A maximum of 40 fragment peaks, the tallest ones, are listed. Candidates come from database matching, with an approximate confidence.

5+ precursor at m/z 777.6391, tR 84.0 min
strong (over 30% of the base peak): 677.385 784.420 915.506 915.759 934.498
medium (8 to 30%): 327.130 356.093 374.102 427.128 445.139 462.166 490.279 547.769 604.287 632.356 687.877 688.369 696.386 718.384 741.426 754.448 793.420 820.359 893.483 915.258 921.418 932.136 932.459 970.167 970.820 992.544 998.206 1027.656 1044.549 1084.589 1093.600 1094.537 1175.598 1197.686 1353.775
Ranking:
* LITAIIKPFKLDDVREALADNGVQGITVTEVKGFGR | weak
Assigned peaks:
893.483	y8
992.544	y9
1093.600	y10
632.356	y12 2+
696.386	y13 2+
1044.549	y29 3+
687.877	y13-NH3 2+

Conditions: Enzymatic digestion was performed using trypsin. Acquisition: HCD on Q Exactive HF-X.